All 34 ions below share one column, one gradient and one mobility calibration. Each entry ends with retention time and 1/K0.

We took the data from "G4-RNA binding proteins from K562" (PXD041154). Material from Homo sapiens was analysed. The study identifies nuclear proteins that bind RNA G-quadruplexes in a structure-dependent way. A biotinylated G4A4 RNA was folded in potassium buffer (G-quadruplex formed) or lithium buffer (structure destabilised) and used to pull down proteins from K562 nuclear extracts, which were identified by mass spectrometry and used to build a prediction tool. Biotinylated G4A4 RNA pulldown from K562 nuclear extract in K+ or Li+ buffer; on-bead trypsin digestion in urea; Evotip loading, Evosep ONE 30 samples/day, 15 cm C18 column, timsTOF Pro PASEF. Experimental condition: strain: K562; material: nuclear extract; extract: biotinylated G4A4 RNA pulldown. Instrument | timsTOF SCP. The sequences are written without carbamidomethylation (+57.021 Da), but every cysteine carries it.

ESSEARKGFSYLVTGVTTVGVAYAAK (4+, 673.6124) RT 33.7 min; 1/K0 = 0.925
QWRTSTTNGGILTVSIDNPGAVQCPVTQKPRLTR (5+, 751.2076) RT 25.5 min; 1/K0 = 0.992
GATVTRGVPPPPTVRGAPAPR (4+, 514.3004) RT 15.5 min; 1/K0 = 0.847
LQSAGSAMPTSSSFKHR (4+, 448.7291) RT 14.3 min; 1/K0 = 0.731
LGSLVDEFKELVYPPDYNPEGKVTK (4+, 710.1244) RT 40.0 min; 1/K0 = 0.907
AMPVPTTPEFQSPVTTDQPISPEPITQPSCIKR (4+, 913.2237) RT 30.4 min; 1/K0 = 1.041
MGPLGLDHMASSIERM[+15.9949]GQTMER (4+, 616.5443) RT 31.3 min; 1/K0 = 0.875
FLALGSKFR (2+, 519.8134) RT 23.0 min; 1/K0 = 0.876
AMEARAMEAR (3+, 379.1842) RT 10.8 min; 1/K0 = 0.696
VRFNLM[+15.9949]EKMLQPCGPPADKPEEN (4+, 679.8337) RT 23.1 min; 1/K0 = 0.811
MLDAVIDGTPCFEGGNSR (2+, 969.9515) RT 27.6 min; 1/K0 = 1.140
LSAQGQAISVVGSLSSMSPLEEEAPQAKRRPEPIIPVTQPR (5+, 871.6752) RT 33.9 min; 1/K0 = 0.963
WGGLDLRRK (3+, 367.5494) RT 17.7 min; 1/K0 = 0.674
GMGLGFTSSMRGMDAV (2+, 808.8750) RT 33.5 min; 1/K0 = 1.040
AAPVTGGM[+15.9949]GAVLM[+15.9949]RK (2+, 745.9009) RT 13.0 min; 1/K0 = 1.020
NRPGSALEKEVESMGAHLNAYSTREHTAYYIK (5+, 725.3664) RT 30.3 min; 1/K0 = 0.936
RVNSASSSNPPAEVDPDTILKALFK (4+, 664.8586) RT 41.8 min; 1/K0 = 0.888
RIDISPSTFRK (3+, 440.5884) RT 17.4 min; 1/K0 = 0.743
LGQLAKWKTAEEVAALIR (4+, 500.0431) RT 33.0 min; 1/K0 = 0.770
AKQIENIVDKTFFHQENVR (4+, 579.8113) RT 25.3 min; 1/K0 = 0.836
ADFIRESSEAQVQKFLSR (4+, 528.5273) RT 29.4 min; 1/K0 = 0.802
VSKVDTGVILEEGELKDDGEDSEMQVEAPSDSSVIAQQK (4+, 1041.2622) RT 28.2 min; 1/K0 = 0.967
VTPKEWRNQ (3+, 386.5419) RT 11.3 min; 1/K0 = 0.688
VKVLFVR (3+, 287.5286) RT 19.4 min; 1/K0 = 0.650
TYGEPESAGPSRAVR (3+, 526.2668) RT 12.3 min; 1/K0 = 0.801
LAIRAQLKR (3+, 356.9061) RT 12.8 min; 1/K0 = 0.677
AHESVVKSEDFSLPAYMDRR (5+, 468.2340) RT 23.4 min; 1/K0 = 0.786
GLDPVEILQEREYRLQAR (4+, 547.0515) RT 30.4 min; 1/K0 = 0.812
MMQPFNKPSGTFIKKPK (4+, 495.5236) RT 17.7 min; 1/K0 = 0.830
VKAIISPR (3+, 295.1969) RT 12.0 min; 1/K0 = 0.671
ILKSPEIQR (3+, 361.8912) RT 13.5 min; 1/K0 = 0.719
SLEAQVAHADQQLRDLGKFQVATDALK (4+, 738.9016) RT 34.0 min; 1/K0 = 0.945
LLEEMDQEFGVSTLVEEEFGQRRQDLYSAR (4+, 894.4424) RT 41.7 min; 1/K0 = 1.043
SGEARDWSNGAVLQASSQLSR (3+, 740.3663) RT 25.4 min; 1/K0 = 0.856